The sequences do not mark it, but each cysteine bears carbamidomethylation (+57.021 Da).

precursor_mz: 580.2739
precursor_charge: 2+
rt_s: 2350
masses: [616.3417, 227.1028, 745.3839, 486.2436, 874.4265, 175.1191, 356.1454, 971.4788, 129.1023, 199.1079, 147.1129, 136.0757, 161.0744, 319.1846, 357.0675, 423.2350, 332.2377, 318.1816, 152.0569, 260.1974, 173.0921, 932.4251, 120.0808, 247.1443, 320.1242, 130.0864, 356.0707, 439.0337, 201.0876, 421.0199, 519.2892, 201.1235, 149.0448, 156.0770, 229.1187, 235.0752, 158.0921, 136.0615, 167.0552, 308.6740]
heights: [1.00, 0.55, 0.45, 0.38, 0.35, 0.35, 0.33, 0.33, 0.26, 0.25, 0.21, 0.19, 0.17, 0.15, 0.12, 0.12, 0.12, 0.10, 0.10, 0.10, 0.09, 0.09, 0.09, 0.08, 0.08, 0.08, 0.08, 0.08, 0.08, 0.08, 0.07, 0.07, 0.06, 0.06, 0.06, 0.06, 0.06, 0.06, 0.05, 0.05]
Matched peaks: y6 (616.34), internal-PE (227.10), y7 (745.38), y9^2+ (486.24), y8 (874.43), y1 (175.12), internal-PEE (356.15), y9 (971.48), internal-PE-CO (199.11), a2 (161.07), internal-AT (173.09), y5 (519.29), y1-NH3 (158.09), y6^2+ (308.67)
Proposed sequence: GMPEEPATTAR [secure]
PTMs: none
Formula: C47H78N14O18S
Calculated mass: 1158.5339 Da
Precursor mass error: -0.6 ppm
Backbone bonds with an ion: 6 of 10
Protein match: Serine/threonine-protein kinase PAK 4 (PAK4, O96013)
Organism: Homo sapiens
Observed mass: 1158.533 Da
Termini: one end was not made by the enzyme

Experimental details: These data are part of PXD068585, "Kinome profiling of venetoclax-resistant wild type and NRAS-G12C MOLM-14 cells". The sample was obtained from Homo sapiens. Cell lysates (1 mg protein) enriched on multiplexed kinase inhibitor beads, eluted, reduced/alkylated, trypsin digested, C18 desalted; 120-min C18 nanoLC gradient, Orbitrap DDA (HCD, 20 dependent scans). Digestion protease: trypsin. Spectra were recorded on Q Exactive HF using HCD fragmentation.